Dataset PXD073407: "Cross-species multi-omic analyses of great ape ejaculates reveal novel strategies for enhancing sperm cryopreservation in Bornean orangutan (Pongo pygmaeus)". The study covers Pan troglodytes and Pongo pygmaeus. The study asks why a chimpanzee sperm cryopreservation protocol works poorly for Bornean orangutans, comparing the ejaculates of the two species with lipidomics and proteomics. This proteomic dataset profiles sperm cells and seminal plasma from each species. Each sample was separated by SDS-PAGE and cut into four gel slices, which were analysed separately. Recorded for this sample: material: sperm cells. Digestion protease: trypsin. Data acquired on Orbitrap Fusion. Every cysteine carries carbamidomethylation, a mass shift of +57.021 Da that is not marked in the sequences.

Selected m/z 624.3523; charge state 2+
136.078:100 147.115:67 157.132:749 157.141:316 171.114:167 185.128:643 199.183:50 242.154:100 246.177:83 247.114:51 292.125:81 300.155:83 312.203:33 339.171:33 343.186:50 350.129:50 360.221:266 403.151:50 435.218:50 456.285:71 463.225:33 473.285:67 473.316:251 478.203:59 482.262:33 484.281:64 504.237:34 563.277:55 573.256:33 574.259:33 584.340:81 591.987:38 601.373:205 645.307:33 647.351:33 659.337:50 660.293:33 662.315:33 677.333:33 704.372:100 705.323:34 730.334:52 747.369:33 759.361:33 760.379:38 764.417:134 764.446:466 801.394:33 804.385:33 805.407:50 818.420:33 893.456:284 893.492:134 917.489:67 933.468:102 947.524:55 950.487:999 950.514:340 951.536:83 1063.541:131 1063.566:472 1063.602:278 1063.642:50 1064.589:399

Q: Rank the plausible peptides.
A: AILGEYQLNVK [secure]

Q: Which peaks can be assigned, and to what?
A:
  950.487 y8
  157.132 a2
  185.128 b2
  1063.566 y9
  893.456 y7
  360.221 y3
  473.316 y4
  601.373 y5
  171.114 LG internal
  764.417 y6
  933.468 y8-NH3
  136.078 imm(Y)
  246.177 y2
  300.155 LGE internal
  584.340 y5-NH3
  456.285 y4-NH3
  147.115 y1
  484.281 b5
  647.351 b6

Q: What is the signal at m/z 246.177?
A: At m/z 246.177: y2, corresponding to the last 2 residues (VK), charge 1+.

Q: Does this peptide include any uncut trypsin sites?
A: No, none.

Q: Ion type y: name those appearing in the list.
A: y1, y2, y3, y4, y5, y6, y7, y8 and y9.